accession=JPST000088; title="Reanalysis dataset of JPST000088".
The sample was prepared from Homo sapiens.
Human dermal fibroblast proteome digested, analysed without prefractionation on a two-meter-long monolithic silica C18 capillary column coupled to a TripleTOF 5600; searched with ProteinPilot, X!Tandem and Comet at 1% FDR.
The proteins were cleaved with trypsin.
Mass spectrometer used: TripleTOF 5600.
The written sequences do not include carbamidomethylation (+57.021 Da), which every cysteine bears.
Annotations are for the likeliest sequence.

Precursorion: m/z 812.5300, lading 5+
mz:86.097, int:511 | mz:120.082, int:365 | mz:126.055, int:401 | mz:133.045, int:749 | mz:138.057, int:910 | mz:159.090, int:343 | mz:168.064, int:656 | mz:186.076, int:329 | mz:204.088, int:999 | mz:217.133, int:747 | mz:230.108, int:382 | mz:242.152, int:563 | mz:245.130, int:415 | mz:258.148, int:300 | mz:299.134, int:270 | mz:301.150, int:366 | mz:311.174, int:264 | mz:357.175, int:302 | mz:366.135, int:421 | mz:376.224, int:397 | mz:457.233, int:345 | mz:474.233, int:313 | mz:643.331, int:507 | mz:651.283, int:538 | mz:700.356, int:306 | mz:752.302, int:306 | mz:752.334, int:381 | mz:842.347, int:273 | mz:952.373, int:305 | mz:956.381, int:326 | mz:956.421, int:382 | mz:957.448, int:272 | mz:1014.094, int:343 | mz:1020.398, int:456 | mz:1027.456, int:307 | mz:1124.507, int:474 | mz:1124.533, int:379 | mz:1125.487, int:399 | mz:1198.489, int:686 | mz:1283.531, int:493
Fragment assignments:
133.045: Imm-C(cam)
1198.489: y19^2
242.152: b2
651.283: y5
86.097: Imm-L/I
643.331: b6
1283.531: y21^2
1124.507: y10
1020.398: b9
376.224: y3
956.421: y8
752.334: y6
120.082: Imm-F
457.233: b5
159.090: Imm-W
474.233: y4-NH3
1027.456: y9
700.356: b7
258.148: y2-NH3
842.347: b8-H2O
311.174: b3-H2O
Matches:
  LQSGAWGCCPFTQAVCCEDHIHCCPAGFTCDTQK (90%)
PTMs: only the fixed ones; Formula: C167H248N50O55S7; Theoretical neutral mass: 4057.6191 Da; Explained intensity: 51%; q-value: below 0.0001; Species: Homo sapiens; Precursor neutral mass: 4057.614 Da; Order taken from the database: L1-Q2, S3-A5, P10-Q13, A14-V15, C16-C24, G27-F28, C30-D31, T32-K34